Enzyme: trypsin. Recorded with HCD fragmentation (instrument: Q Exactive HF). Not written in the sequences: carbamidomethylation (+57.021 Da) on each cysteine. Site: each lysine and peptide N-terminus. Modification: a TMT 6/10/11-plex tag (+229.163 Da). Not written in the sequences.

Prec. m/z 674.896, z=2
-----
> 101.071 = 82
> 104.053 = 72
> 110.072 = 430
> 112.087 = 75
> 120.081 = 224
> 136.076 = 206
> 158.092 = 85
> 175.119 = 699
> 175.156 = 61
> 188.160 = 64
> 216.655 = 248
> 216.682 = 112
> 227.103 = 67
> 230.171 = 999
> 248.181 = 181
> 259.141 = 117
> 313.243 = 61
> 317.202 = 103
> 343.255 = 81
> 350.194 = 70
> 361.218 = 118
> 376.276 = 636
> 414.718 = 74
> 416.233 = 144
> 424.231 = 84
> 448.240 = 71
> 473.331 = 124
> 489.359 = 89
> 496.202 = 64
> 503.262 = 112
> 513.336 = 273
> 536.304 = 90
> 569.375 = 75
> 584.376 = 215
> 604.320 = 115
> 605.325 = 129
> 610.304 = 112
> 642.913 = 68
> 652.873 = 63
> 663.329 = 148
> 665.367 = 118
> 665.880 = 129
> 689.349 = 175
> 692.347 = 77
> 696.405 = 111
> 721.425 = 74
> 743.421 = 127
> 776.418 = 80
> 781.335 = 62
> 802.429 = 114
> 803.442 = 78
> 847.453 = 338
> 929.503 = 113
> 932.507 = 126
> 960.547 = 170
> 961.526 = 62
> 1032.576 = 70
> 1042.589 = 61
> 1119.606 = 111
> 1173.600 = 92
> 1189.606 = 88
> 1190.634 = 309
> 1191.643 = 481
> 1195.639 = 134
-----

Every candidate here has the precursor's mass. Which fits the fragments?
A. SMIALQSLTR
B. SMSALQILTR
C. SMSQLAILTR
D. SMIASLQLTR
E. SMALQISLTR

Answer: C

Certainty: 99%
Identified fragments: 101.07 -> immonium Q, 104.05 -> immonium M, 112.09 -> immonium R-NH3, 158.09 -> y1-NH3, 175.12 -> y1, 230.17 -> whole tag, 259.14 -> y2-NH3, 317.20 -> b1, 448.24 -> b2, 663.33 -> b4, 665.88 -> prec-H2O 2+, 776.42 -> b5, 847.45 -> b6, 960.55 -> b7, 1032.58 -> y9